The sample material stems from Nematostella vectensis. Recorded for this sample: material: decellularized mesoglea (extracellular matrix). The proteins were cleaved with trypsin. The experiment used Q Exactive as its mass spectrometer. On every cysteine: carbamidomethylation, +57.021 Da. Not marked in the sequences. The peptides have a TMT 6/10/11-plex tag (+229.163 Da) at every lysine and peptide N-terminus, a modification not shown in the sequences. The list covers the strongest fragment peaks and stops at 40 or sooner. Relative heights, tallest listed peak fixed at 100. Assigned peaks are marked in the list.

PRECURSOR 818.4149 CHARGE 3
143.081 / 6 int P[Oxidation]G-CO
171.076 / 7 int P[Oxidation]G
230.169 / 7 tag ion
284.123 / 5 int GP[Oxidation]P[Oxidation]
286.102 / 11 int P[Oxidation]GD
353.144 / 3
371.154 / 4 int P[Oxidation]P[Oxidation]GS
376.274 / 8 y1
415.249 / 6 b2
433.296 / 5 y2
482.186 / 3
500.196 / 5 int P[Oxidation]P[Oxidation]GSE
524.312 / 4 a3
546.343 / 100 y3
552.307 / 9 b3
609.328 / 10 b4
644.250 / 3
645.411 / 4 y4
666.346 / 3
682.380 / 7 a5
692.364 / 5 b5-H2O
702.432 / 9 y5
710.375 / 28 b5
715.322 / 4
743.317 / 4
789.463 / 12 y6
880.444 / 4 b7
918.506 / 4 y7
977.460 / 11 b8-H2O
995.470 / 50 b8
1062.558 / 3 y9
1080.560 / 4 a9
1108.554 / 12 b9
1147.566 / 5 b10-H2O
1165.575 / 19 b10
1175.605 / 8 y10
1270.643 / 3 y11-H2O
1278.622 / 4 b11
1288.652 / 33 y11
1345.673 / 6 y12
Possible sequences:
  GQHGTP[Oxidation]GDIGP[Oxidation]P[Oxidation]GSESGVP[Oxidation]GK (prob. 0.75)